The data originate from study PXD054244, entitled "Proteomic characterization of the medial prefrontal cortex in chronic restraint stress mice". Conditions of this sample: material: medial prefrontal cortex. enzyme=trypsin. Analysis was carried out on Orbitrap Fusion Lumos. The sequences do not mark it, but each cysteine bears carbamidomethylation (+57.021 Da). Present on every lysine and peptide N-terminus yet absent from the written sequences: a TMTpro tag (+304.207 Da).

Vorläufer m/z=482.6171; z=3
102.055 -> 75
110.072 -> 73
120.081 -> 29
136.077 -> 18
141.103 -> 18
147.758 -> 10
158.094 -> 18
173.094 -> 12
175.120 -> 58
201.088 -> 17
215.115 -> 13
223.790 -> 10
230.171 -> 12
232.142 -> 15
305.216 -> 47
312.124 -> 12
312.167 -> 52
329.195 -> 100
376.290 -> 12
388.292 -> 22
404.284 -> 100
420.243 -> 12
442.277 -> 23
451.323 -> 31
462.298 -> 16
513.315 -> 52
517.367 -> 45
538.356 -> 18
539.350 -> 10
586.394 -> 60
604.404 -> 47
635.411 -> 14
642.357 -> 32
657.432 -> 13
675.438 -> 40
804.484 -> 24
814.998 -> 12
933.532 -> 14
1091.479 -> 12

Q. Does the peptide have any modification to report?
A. No, none to report.

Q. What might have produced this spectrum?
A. VISAEEALPGR, probability 99%

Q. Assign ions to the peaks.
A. 102.06 imm(E), 158.09 y(1)-NH3, 173.09 AE-CO internal, 175.12 y(1), 201.09 AE internal, 215.12 y(2)-NH3, 232.14 y(2), 305.22 cleaved tag, 312.17 y(3)-NH3, 329.20 y(3), 376.29 a(1), 404.28 b(1), 442.28 y(4), 513.32 y(5), 517.37 b(2), 586.39 b(3)-H2O, 604.40 b(3), 642.36 y(6), 657.43 b(4)-H2O, 675.44 b(4), 804.48 b(5), 933.53 b(6)